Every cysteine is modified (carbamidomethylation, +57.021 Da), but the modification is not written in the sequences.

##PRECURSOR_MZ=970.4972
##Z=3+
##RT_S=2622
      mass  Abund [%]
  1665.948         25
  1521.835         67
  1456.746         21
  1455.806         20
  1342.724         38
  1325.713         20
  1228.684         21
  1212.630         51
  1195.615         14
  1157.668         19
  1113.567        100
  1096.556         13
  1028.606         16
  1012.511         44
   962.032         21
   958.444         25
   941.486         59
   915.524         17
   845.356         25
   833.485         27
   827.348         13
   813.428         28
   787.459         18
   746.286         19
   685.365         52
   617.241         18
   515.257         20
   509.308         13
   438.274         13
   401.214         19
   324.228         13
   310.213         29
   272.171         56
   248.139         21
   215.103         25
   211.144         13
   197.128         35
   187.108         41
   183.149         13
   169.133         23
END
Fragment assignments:
272.171: y2
401.214: y3
515.257: y4
685.365: y6
813.428: y7
941.486: y8
1012.511: y9
1113.567: y10
1212.630: y11
1325.713: y12
1521.835: y14
215.103: b2
617.241: b6
746.286: b7
845.356: b8
958.444: b9
1096.556: y10-NH3
1195.615: y11-NH3
827.348: b8-H2O
187.108: a2
169.133: int. PV-CO
183.149: int. LP-CO
197.128: int. PV
211.144: int. LP
310.213: int. LPV
Best hit: DVEGDTEVIETSLPVLVTAQQGLNEPR (confident)
Modified residues: none | Elemental formula: C124H205N33O47 | Monoisotopic mass: 2908.4666 Da | Explained intensity: 73% | Observed mass: 2908.470 Da

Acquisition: Enzyme used for proteolysis: trypsin. Fragmentation was carried out by HCD, with Q Exactive HF as the instrument.